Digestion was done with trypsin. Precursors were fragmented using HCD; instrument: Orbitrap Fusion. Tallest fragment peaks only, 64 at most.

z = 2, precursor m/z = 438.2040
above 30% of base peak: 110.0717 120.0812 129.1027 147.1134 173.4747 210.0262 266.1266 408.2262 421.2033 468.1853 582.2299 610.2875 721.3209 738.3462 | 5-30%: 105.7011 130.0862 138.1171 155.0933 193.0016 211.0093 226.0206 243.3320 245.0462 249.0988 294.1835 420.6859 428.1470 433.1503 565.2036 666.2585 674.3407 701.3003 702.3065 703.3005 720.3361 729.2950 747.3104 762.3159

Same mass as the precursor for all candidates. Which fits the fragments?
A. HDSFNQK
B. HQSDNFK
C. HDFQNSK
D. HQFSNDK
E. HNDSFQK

The answer is B. A count of matched b and y ions gives 3 for A, 9 for B, 3 for C, 5 for D and 3 for E.

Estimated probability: 0.99
Marked peaks:
* 147.11 = y1
* 294.18 = y2
* 408.23 = y3
* 610.29 = y5
* 738.35 = y6
* 266.13 = b2
* 468.19 = b4
* 582.23 = b5
* 729.30 = b6
* 129.10 = y1-H2O
* 130.09 = y1-NH3
* 720.34 = y6-H2O
* 721.32 = y6-NH3
* 249.10 = b2-NH3
* 565.20 = b5-NH3
* 701.30 = a6
* 110.07 = H immonium
* 120.08 = F immonium